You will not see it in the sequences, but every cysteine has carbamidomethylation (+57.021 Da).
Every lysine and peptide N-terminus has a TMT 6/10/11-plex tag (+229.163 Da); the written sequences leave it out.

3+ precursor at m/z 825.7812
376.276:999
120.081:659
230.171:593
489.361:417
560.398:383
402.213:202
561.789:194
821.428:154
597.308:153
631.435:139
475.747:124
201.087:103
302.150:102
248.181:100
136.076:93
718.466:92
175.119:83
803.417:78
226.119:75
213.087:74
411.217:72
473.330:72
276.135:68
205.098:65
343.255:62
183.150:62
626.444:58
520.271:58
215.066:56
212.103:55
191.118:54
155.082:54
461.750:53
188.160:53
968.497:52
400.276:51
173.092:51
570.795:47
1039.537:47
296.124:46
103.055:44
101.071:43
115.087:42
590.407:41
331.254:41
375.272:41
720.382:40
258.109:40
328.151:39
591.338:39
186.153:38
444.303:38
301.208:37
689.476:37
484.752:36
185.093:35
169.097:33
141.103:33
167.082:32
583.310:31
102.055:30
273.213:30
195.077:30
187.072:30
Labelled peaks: 376.276: y1 | 489.361: y2 | 560.398: y3 | 631.435: y4 | 718.466: y5 | 343.255: b1 | 444.303: b2 | 591.338: b3 | 720.382: b4 | 821.428: b5 | 968.497: b6 | 1039.537: b7 | 803.417: b5-H2O | 155.082: internal AT-H2O | 173.092: internal AT | 201.087: internal AE | 205.098: internal FG | 258.109: internal GAE | 276.135: internal AFG | 102.055: E immonium | 120.081: F immonium | 230.171: intact tag
Assignment: LTM(ox)ETFATAFGAEAASAALK
Match confidence: 0.99
PTMs: oxidation on M3
Error: +3.4 ppm
Share of listed intensity explained: 62%
Bond coverage: 12 of 19
Taxon: Emiliania huxleyi

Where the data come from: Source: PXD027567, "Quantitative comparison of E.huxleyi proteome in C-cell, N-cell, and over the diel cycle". Sample source (organism): Emiliania huxleyi. Protease used: trypsin. Run on Q Exactive HF, fragmented with HCD.